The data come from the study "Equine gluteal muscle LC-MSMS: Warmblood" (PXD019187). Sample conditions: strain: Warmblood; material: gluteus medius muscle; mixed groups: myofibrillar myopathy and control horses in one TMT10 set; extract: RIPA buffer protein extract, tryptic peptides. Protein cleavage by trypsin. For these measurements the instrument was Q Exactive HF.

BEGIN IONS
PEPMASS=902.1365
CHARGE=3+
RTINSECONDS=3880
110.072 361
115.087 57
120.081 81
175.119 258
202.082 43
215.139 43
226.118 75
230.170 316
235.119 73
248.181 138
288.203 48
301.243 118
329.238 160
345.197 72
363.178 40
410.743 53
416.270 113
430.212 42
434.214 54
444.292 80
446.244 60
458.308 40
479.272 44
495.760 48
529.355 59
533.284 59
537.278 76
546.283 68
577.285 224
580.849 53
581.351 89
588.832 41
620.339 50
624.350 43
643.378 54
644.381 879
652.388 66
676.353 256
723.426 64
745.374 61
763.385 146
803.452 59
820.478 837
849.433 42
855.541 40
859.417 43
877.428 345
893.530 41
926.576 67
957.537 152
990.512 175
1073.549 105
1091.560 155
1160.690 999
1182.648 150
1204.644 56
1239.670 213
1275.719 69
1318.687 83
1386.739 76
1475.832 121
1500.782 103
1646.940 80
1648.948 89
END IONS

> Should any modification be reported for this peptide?
Yes: a TMT 6/10/11-plex tag on the N-terminus.

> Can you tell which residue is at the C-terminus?
R, that is, arginine.

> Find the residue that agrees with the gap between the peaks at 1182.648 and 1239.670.
Gap of 57.022 observed, consistent with residue mass 57.021 for glycine (G).

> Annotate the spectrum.
175.119 (y1), 288.203 (y2), 444.292 (y4), 581.351 (y5), 652.388 (y6), 723.426 (y7), 820.478 (y8), 410.743 (y8(2+)), 957.537 (y9), 479.272 (y9(2+)), 1182.648 (y11), 1239.670 (y12), 620.339 (y12(2+)), 1386.739 (y13), 1500.782 (y14), 345.197 (b1), 446.244 (b2), 577.285 (b3), 676.353 (b4), 763.385 (b5), 877.428 (b6), 990.512 (b7), 1091.560 (b8), 1204.644 (b9), 1318.687 (b10), 803.452 (y8-NH3), 745.374 (b5-H2O), 859.417 (b6-H2O), 1073.549 (b8-H2O), 849.433 (a6), 202.082 (int SN), 215.139 (int LT), 226.118 (int PQ), 235.119 (int HP), 363.178 (int PQH), 430.212 (int FGPQ), 434.214 (int QHPA), 533.284 (int PAAHGV), 110.072 (H immonium), 120.081 (F immonium), 230.170 (whole tag)

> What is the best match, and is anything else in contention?
[TMT6plex]-DTMVSNLTLNFGPQHPAAHGVLR (confident, 99%)
Likely interfering peptide: [TMT6plex]-VSLDPHAQVAVGILR (2+), giving 416.270 (b2), 458.308 (y4), 529.355 (b3), 644.381 (b4), 855.541 (y8), 926.576 (y9), 1160.690 (y11), 1275.719 (y12), 1475.832 (y14)